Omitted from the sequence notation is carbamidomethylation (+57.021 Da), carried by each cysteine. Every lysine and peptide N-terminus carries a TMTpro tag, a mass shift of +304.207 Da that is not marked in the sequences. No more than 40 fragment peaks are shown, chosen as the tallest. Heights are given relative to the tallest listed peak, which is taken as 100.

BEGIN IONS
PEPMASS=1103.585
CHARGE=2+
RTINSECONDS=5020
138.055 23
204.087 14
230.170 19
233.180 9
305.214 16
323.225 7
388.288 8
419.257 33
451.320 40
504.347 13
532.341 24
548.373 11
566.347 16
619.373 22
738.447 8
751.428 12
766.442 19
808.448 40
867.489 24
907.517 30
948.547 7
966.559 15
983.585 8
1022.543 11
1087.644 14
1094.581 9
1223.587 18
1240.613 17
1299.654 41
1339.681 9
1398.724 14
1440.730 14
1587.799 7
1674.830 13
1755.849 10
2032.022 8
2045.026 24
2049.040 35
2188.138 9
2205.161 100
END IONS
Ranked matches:
#1 NISFTVW[+31.9898]DVGGQDK - 0.90
Mods: dioxidation on W7; Monoisotopic mass: 2205.1563 Da; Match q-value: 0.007; Stretches of unproven order: G11-Q12
Fragment assignments: y1 (451.320), y2 (566.347), y4 (751.428), y5 (808.448), y6 (907.517), y7 (1022.543), y8 (1240.613), y9 (1339.681), y10 (1440.730), y11 (1587.799), y12 (1674.830), b1 (419.257), b2 (532.341), b3 (619.373), b4 (766.442), b5 (867.489), b6 (966.559), b8 (1299.654), b9 (1398.724), b13 (1755.849), y8-NH3 (1223.587), b6-H2O (948.547), a2 (504.347), a4 (738.447), parent-H2O²⁺ (1094.581), whole tag (305.214)

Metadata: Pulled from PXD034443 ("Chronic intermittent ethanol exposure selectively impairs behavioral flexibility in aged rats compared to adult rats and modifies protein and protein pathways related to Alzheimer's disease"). Biological source: Rattus norvegicus. Experimental condition: material: hippocampus; time: young adult (8 weeks old at start); tmt mix: ethanol gavage and water gavage rats; fraction: 10. Proteins were digested with trypsin. Acquired on Q Exactive HF.